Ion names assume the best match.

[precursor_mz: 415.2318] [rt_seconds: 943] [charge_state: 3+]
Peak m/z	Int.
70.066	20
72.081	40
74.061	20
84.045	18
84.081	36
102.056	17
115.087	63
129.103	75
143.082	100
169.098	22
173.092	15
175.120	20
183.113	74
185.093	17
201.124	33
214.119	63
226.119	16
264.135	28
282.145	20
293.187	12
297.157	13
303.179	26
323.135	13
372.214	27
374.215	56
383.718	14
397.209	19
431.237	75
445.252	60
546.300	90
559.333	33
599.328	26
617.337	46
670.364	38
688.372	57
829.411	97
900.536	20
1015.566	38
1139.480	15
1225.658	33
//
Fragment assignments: 175.120 is y1 +R; 303.179 is y3 +AG; 374.215 is y4 +A; 431.237 is y5 +G; 559.333 is y6 +K; 900.536 is y9 +NKV; 1015.566 is y10 +D; 372.214 is y11³⁺ +V; 102.056 is a1; 201.124 is a2; 72.081 is imm. V; 84.045 is imm. E-H2O; 84.081 is imm. K-NH3
Match: EVDNKVKGAAGR
Probability: 0.99
Formula: C51H90N18O18
Calculated monoisotopic mass: 1242.6680 Da
Precursor error: +4.4 ppm
Backbone bonds with an ion: 8 of 11
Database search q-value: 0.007
From protein: DNA-dependent protein kinase catalytic subunit (PRKDC, P78527)
Measured neutral mass: 1242.674 Da
Stretches of unproven order: N4-V6, A10-G11

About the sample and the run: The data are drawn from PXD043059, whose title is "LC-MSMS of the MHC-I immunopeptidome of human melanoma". The sample is from Homo sapiens. Conditions of this sample: extract: MHC class I immunoprecipitated peptides. No digest: the peptides were measured without adding a protease. Analysis was carried out on orbitrap.